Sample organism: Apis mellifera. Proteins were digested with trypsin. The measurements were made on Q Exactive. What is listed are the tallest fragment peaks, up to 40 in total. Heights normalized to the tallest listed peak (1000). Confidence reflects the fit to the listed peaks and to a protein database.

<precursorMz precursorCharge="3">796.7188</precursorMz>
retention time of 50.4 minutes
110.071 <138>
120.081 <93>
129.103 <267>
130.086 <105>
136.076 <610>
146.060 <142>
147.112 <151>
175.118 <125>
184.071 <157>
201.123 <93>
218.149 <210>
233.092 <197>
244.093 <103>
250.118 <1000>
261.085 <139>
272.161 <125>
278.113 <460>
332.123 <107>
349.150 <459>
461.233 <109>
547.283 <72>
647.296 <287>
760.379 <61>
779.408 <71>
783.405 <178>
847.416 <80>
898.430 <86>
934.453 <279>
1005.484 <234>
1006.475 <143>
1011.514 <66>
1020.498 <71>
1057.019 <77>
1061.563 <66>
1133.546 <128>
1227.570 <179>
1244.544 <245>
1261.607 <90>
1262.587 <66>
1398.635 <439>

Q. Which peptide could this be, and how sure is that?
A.
- NYAATIDQLHQQASSLGEQDAK (high)

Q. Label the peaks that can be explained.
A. [(147.11, "y1"), (218.15, "y2"), (461.23, "y4"), (647.30, "y6"), (760.38, "y7"), (847.42, "y8"), (934.45, "y9"), (1005.48, "y10"), (1133.55, "y11"), (1261.61, "y12"), (1398.64, "y13"), (1020.50, "y19^2+"), (278.11, "b2"), (349.15, "b3"), (129.10, "y1-H2O"), (130.09, "y1-NH3"), (201.12, "y2-NH3"), (261.09, "b2-NH3"), (332.12, "b3-NH3"), (250.12, "a2"), (244.09, "DQ internal"), (110.07, "immonium H"), (136.08, "immonium Y")]

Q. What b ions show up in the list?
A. b2 and b3.

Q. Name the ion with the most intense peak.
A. The ion a2 gives the peak at m/z 250.118; it corresponds to the first 2 residues (NY), charge 1+, minus CO.